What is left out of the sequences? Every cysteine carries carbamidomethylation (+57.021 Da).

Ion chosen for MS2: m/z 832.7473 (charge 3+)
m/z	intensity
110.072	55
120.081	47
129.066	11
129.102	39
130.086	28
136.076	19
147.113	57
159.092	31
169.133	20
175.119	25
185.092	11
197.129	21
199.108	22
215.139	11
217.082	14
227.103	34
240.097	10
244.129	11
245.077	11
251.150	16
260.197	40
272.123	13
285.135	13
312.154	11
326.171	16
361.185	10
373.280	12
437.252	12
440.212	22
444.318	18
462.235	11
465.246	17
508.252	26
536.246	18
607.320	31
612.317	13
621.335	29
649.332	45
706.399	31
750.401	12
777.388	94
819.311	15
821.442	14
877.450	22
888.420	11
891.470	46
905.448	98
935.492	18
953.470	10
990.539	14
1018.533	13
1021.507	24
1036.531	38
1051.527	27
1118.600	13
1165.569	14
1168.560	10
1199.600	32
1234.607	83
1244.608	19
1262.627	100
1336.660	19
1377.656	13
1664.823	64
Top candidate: YRDTIQQLTDPETNDFDALLK (0.99)
Modified residues: none
Calculated monoisotopic mass: 2495.2180 Da
Precursor error: +0.8 ppm
Share of listed intensity explained: 60%
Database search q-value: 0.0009
Neutral mass: 2495.220 Da
Residues whose order the peaks leave open: Y1-T4, D15-D17
Assignments: immonium F 120.08, y1-H2O 129.10, y1-NH3 130.09, immonium Y 136.08, y1 147.11, int. TI-H2O 197.13, int. PE-CO 199.11, int. TI 215.14, int. DT 217.08, int. PE 227.10, y2 260.20, y3 373.28, y4 444.32, a4 508.25, b4 536.25, a5 621.34, b5 649.33, b6 777.39, y7 821.44, a7 877.45, b7-NH3 888.42, b7 905.45, y8 935.49, a8 990.54, b8 1018.53, y9 1036.53, y10 1165.57, b10 1234.61, y11-H2O 1244.61, y11 1262.63, y12 1377.66

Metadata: Species in the dataset: Spodoptera frugiperda and Trichoplusia ni. The sample: strain: Sf21; material: cells; extract: tryptic peptides, high pH reversed-phase prefractionated; method: MaxQuant Andromeda peak list, HCD FTMS. Protease used: trypsin. Note that fragments of known charge are reported as if singly charged.